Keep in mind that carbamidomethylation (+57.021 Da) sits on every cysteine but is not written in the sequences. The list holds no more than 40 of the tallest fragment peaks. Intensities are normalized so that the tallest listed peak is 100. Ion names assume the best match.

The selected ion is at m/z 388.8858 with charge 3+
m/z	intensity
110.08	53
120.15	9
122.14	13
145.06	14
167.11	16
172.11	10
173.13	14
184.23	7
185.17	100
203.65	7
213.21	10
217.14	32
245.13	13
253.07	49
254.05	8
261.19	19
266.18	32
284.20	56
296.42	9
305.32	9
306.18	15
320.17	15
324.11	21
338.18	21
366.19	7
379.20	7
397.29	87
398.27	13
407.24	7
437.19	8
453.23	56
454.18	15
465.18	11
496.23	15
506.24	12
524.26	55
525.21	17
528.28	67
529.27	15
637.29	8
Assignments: y1 (185.17), y3 (397.29), y4 (528.28), y2 (284.20), b4 (453.23), b5 (524.26), H immonium (110.08), y2-H2O (266.18), b3 (338.18), b5 M+1 (525.21), y1-H2O (167.11), b3-H2O (320.17), b4 M+1 (454.18), y4 M+1 (529.27), a2 (173.13), y3 M+1 (398.27), b5-H2O (506.24), b6 (637.29), y3-H2O (379.20)
Shortlist:
- SLHDAIMIVR[+10.0083] (high)
PTMs: a heavy SILAC label on R10; Precursor mass error: -0.4 ppm; Intensity explained: 69%; Cleavages seen: 7 of 9; Protein match: T-complex protein 1 subunit eta (CCT7, Q99832); Location: 388-397; Measured neutral mass: 1163.636 Da

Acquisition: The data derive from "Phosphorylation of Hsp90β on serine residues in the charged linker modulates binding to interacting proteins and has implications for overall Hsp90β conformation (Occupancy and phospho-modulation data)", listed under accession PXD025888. Organism(s): Homo sapiens. Spectra from Orbitrap Fusion. Fragment tolerance: 0.5 m/z.